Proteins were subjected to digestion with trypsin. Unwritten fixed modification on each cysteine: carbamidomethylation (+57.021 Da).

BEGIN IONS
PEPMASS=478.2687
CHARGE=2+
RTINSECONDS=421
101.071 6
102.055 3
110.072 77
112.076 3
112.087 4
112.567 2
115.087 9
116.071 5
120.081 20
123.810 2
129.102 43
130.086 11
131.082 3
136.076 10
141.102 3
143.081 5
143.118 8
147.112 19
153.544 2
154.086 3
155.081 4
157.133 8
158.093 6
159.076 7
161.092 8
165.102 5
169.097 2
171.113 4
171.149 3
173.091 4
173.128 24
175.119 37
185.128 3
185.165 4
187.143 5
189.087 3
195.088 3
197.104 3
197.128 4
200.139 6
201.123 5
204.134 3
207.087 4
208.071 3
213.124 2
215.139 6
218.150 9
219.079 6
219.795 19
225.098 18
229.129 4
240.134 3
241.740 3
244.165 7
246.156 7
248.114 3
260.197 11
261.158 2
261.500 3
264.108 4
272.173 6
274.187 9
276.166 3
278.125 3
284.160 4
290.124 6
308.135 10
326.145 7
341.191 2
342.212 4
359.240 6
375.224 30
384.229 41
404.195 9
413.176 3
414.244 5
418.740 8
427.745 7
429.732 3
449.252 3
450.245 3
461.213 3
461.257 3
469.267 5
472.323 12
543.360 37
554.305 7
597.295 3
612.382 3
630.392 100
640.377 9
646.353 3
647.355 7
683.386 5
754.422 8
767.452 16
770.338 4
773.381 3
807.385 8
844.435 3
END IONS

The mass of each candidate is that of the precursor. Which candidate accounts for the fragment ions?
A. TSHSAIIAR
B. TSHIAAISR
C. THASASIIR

A = TSHSAIIAR.

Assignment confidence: almost certain
Assignments: y1 175.12 | y2 246.16 | y3 359.24 | y4 472.32 | y5 543.36 | y6 630.39 | y7 767.45 | y7++ 384.23 | y8++ 427.75 | b2 189.09 | b3 326.15 | b4 413.18 | b6 597.30 | y1-NH3 158.09 | y2-NH3 229.13 | y3-NH3 342.21 | y6-H2O 612.38 | y7-H2O++ 375.22 | y8-H2O++ 418.74 | b3-H2O 308.14 | a2 161.09 | prec-H2O++ 469.27 | int SA-CO 131.08 | int AI-CO 157.13 | int SA 159.08 | int AI 185.13 | int SH-CO 197.10 | int SH-H2O 207.09 | int SH 225.10 | Imm-H 110.07 | Imm-R-NH3 112.09